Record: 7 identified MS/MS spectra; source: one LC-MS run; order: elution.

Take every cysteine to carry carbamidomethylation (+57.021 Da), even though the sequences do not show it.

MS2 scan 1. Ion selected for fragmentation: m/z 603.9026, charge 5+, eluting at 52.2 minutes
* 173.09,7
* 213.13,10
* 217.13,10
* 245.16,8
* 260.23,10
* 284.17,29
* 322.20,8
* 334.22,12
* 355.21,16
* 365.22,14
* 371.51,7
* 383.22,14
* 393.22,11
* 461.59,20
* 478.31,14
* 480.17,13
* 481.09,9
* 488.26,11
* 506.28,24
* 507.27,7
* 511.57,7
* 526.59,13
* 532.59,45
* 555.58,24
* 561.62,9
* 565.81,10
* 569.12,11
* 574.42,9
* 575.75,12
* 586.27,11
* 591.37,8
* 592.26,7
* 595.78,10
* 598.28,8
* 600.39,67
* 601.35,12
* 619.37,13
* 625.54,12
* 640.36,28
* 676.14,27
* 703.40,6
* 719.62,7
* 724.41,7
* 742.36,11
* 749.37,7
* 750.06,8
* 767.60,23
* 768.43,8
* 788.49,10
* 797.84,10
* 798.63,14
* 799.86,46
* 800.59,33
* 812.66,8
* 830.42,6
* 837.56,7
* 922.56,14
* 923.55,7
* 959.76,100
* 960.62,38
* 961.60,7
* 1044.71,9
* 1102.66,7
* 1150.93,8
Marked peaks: b2 (173.09); y2 (260.23); a4 (365.22); b4 (393.22); a5 (478.31); b5-H2O (488.26); b5 (506.28); b5 13C (507.27); y5-H2O (586.27); a6 (591.37); parent-H2O 5+ (600.39); b6 (619.37); y16 3+ (640.36); y6 (703.40); y12 2+ (719.62); y20 3+ (767.60); y21 3+ (799.86); y16 2+ (959.76); y18 2+ (1044.71); y20 2+ (1150.93)
Candidates, best first:
1) ATGYILPPDAVPFVHAHHCNDVQSELK | 90%
Mods: only the fixed ones | Calculated monoisotopic mass: 3014.4709 Da | Matched intensity: 43% | Measured neutral mass: 3014.477 Da | Order not shown by the fragments: A1-T2, G3-Y4, P8-D9, A10-V11, P12-H15, A16-D21, V22-E25, L26-K27

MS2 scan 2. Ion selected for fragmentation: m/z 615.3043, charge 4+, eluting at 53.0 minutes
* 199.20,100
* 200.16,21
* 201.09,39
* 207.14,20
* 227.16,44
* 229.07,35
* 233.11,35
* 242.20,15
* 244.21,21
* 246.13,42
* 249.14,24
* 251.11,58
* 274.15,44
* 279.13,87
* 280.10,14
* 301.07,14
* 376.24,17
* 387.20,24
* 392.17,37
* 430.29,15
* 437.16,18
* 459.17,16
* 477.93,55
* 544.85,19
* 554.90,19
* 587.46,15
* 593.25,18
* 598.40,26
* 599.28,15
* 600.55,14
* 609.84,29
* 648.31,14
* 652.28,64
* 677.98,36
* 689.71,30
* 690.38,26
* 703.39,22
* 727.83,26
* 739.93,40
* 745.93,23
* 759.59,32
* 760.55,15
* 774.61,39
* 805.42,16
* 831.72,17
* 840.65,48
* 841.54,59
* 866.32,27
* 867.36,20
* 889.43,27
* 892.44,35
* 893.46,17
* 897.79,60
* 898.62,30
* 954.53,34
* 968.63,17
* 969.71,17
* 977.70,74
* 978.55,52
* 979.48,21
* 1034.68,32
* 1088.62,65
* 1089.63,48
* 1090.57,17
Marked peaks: a2 (251.11); b2 (279.13); y3 (376.24); b3 (392.17); y10 2+ (544.85); y11-H2O 2+ (600.55); y16 3+ (652.28); y12 2+ (677.98); y13 2+ (759.59); y7 (805.42); y8 (892.44); y8 13C (893.46); y15 2+ (897.79); y16-H2O 2+ (968.63); y16 2+ (977.70); y10 (1088.62); y10 13C (1089.63)
Candidates, best first:
1) YDLLCLYYHEPVSSDKVTQK | 99%
Mods: only the fixed ones | Calculated monoisotopic mass: 2457.1886 Da | Matched intensity: 34% | Measured neutral mass: 2457.188 Da | Order not shown by the fragments: Y1-D2, L6-Y7, H9-E10, P11-V12, S14-V17, T18-K20

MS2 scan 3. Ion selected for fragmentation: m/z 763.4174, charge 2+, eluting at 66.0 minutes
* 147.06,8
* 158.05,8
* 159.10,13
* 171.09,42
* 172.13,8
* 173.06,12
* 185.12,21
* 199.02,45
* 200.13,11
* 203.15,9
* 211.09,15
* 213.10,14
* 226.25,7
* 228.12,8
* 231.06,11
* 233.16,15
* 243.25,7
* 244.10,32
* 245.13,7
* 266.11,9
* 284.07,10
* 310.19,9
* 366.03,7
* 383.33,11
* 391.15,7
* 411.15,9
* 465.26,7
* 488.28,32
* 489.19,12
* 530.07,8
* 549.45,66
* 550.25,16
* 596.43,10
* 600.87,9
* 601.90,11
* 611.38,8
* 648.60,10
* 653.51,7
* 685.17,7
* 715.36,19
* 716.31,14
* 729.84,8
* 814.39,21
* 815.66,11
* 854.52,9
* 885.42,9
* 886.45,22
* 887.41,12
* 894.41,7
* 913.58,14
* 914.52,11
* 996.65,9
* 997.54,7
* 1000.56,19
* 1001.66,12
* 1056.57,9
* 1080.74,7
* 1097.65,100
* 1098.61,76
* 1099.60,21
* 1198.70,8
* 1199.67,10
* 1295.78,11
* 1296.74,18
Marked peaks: y1 (147.06); a2 (203.15); b2-H2O (213.10); y2-H2O (226.25); b2 (231.06); y2 (244.10); b3-H2O (310.19); y3 (391.15); b4-H2O (411.15); y4 (488.28); y4 13C (489.19); y10 2+ (549.45); y12 2+ (648.60); y6 (715.36); y7 (814.39); y8 (913.58); y8 13C (914.52); y9 (1000.56); y9 13C (1001.66); y10 (1097.65); y10 13C (1098.61); y11 (1198.70); y12 (1295.78)
Candidates, best first:
1) ETPTPSVVNLPFPK | 99%
Mods: none | Calculated monoisotopic mass: 1524.8188 Da | Matched intensity: 51% | Measured neutral mass: 1524.820 Da | Order not shown by the fragments: E1-T2, N9-L10

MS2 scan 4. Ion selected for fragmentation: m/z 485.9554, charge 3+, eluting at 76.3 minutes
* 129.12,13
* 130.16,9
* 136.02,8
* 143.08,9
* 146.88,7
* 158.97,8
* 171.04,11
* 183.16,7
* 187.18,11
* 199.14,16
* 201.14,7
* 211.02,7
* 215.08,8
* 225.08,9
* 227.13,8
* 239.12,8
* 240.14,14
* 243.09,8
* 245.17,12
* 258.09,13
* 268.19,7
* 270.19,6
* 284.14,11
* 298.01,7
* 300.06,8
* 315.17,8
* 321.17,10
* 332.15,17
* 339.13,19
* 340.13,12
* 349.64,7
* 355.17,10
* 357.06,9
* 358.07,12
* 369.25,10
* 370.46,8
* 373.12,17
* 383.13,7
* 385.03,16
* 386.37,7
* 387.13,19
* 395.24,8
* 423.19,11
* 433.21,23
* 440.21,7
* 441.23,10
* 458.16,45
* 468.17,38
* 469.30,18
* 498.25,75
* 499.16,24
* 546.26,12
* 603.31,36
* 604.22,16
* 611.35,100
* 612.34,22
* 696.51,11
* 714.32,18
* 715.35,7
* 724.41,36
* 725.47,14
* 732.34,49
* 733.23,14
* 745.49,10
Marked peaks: y2-NH3 (258.09); b2 (270.19); y3-NH3 (315.17); y3 (332.15); a3 (355.17); b3 (383.13); y8 2+ (423.19); y4 (433.21); b4 (498.25); b4 13C (499.16); y5 (546.26); y6 (603.31); y6 13C (604.22); b5 (611.35); b5 13C (612.34); b6 (724.41); b6 13C (725.47); y7 (732.34); y7 13C (733.23)
Candidates, best first:
1) RLLDLLEGLTGQK | 99%
Mods: none | Calculated monoisotopic mass: 1454.8457 Da | Matched intensity: 48% | Measured neutral mass: 1454.844 Da | Order not shown by the fragments: R1-L2, G11-K13

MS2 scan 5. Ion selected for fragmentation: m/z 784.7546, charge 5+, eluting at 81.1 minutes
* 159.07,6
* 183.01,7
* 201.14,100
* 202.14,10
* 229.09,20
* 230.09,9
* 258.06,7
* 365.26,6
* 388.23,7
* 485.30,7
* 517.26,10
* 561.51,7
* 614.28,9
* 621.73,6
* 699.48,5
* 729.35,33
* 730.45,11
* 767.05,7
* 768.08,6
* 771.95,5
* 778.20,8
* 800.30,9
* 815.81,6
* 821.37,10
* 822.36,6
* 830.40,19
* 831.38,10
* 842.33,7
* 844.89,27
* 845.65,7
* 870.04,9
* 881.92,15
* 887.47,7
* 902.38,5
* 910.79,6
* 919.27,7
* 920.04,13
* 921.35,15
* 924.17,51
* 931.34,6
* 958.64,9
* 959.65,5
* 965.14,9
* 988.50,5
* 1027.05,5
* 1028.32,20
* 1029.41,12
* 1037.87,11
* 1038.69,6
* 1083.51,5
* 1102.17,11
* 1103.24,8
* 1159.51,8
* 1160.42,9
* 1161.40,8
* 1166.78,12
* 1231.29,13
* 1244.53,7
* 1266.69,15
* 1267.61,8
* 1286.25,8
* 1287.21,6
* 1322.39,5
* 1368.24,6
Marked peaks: imm W (159.07); a2 (201.14); b2 (229.09); y2-NH3 (258.06); y6 2+ (365.26); y3 (388.23); y4 (517.26); y9 2+ (561.51); y5-H2O (614.28); y11 2+ (699.48); y6 (729.35); y18 3+ (778.20); y19 3+ (821.37); y7 (830.40); y7 13C (831.38); b7 (842.33); y20 3+ (844.89); y22 3+ (921.35); b15 2+ (924.17); y8 (958.64); y8 13C (959.65); y23 3+ (965.14); b8 (1028.32); b8 13C (1029.41); y16 2+ (1037.87); y17 2+ (1102.17); b9 (1159.51); y18 2+ (1166.78); y19 2+ or y29 3+ (1231.29); y20 2+ (1266.69)
Candidates, best first:
1) DLSEMHEWMTQAEEEYLERDFEYKTPDELQK | 99%
Mods: none | Calculated monoisotopic mass: 3918.7241 Da | Matched intensity: 66% | Measured neutral mass: 3918.737 Da | Order not shown by the fragments: D1-L2, S3-E7, T10-Q11, Y16-D20, F21-E22, P26-D27, L29-K31

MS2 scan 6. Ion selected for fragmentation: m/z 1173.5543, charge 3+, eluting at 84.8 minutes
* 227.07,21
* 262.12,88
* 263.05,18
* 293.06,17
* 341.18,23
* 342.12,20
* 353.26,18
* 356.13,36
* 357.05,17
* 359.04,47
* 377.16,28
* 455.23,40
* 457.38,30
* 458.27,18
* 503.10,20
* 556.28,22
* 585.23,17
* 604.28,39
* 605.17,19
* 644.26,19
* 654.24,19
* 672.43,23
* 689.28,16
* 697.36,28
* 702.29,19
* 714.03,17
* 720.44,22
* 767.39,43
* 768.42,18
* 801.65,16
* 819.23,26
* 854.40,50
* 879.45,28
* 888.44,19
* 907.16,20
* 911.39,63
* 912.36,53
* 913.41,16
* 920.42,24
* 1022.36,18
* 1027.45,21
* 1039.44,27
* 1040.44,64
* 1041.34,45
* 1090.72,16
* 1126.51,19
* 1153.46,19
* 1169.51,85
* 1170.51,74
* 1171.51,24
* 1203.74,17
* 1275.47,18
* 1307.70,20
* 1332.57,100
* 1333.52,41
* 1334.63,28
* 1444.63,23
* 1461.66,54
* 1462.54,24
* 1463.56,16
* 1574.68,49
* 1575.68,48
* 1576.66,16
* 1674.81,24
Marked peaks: y2 (262.12); y3 (377.16); y10 2+ (585.23); y5 (604.28); y5 13C (605.17); b7 (672.43); y6 (767.39); y6 13C (768.42); y7 (854.40); b9-H2O (888.44); y8 (911.39); y9-H2O (1022.36); y9 (1040.44); y9 13C (1041.34); y10 (1169.51); y10 13C (1170.51); y11 (1332.57); y11 13C (1333.52); y12-NH3 (1444.63); y12 (1461.66); y12 13C (1462.54); y13 (1574.68); y13 13C (1575.68)
Candidates, best first:
1) ISSLAVTFSPQTEEPEEVLEYEEGSYNLDSR | 85%
Mods: none | Calculated monoisotopic mass: 3517.6260 Da | Matched intensity: 52% | Measured neutral mass: 3517.641 Da | Order not shown by the fragments: I1-T7, F8-V18, N27-L28, S30-R31

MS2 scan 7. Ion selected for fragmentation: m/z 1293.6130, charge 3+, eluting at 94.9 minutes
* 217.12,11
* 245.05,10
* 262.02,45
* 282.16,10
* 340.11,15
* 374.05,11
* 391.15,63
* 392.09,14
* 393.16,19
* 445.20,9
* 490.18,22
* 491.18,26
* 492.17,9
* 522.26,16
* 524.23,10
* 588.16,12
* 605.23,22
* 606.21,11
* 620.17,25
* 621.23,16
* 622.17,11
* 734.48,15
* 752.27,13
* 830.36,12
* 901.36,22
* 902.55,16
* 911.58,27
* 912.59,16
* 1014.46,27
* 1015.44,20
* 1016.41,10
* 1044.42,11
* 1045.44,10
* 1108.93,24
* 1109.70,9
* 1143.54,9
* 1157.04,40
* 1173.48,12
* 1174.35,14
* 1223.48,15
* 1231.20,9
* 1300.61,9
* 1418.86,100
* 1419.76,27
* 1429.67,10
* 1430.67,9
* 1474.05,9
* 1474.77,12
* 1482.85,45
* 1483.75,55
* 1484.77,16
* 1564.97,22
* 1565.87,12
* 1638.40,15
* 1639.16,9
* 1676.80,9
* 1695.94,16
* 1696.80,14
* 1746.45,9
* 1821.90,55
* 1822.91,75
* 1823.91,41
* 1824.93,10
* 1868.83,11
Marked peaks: b2-NH3 (245.05); b2 (262.02); b3-NH3 (374.05); b3 (391.15); b3 13C (392.09); y3 (393.16); b4 (490.18); y4 (522.26); b5-NH3 (588.16); b5 (605.23); b5 13C (606.21); y6 (734.48); b6 (752.27); y15 2+ (911.58); b8 (1044.42); y19 2+ (1108.93); y20 2+ (1173.48); y25 2+ or y12 (1482.85); y15 (1821.90); y15 13C (1822.91)
Candidates, best first:
1) M(+15.99)NEVDFYEPFMDEPIAIPNKPYTEEELVEFVK | 90%
Mods: oxidation on M1 | Calculated monoisotopic mass: 3877.7994 Da | Matched intensity: 40% | Measured neutral mass: 3877.817 Da | Order not shown by the fragments: M1-N2, Y7-E8, P9-D12, P14-I17, P18-E26, L27-V28, F30-K32

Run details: Source organism: Homo sapiens. Sample conditions: material: skeletal muscle biopsy; clinical group: healthy (no neuromuscular disorder); extract: whole tissue protein lysate, tryptic digest. The enzyme used for digestion was trypsin. Precursors were fragmented using HCD; instrument: Orbitrap Fusion Lumos. Expect fragment mass errors of up to 0.5 m/z.